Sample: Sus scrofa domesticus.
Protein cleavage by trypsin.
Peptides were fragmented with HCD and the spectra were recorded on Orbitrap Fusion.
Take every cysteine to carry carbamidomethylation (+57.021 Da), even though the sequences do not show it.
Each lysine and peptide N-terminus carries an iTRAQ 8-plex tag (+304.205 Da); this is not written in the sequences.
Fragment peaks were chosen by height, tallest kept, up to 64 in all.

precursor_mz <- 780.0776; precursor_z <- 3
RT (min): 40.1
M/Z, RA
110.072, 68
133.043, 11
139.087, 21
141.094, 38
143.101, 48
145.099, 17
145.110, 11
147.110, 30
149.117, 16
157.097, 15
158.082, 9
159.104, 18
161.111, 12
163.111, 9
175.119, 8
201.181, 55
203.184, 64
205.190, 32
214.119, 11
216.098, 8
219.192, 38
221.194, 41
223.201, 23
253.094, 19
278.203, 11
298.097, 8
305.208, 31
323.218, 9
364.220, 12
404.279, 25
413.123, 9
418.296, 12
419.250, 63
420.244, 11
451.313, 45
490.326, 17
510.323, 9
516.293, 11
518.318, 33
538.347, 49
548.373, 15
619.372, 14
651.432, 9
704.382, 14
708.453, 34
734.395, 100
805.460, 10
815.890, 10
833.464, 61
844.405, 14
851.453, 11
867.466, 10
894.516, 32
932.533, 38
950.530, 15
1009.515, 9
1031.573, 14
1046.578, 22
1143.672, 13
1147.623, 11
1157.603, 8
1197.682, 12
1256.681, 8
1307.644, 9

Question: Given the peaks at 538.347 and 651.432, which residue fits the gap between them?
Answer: Observed 113.085, residue mass 113.084, matched to leucine or isoleucine (L/I).

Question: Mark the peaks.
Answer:
451.31,y1 +K
538.35,y2 +S
651.43,y3 +I
708.45,y4 +G
894.52,y6 +DA
1031.57,y7 +H
516.29,y7^2
419.25,b1 +N
518.32,b2 +V
619.37,b3 +T
734.40,b4 +D
833.46,b5 +V
932.53,b6 +V
1046.58,b7 +N
1147.62,b8 +T
1307.64,b9 +C
815.89,b12^2 +HDA
844.41,b13^2 +G
490.33,a2
214.12,VN internal
216.10,NT internal
253.09,HD internal
298.10,CH internal
413.12,CHD internal
110.07,H immonium
133.04,C(cam) immonium

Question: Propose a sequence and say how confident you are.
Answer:
1. NVTDVVNTCHDAGISK (99%)

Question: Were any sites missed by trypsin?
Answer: No missed cleavages.